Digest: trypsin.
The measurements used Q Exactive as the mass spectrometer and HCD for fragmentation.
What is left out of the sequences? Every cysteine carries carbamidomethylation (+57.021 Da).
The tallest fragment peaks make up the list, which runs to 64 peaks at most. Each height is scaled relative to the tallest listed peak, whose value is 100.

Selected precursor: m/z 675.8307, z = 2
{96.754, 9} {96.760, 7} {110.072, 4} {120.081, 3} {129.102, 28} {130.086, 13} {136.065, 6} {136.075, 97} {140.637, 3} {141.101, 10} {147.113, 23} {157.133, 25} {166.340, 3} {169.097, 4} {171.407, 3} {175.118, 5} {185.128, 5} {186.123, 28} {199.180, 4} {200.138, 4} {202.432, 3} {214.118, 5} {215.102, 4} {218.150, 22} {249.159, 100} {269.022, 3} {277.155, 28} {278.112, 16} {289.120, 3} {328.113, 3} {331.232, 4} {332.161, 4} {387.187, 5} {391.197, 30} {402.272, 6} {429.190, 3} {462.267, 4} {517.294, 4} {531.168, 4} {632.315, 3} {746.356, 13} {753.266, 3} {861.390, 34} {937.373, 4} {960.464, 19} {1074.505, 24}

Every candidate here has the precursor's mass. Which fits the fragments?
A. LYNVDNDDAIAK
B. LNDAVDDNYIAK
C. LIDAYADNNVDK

Option A. Matched b and y ions per candidate: 12 for A, 3 for B and 1 for C.

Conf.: very strong, 99%
Peak assignments:
129.102 y(1)-H2O
130.086 y(1)-NH3
136.075 Imm-Y
147.113 y(1)
157.133 AI-CO internal
185.128 AI internal
186.123 NV-CO internal
200.138 y(2)-H2O
214.118 NV internal
215.102 VD internal
218.150 y(2)
249.159 a(2)
277.155 b(2)
278.112 YN internal
331.232 y(3)
391.197 b(3)
402.272 y(4)
517.294 y(5)
632.315 y(6)
746.356 y(7)
861.390 y(8)
960.464 y(9)
1074.505 y(10)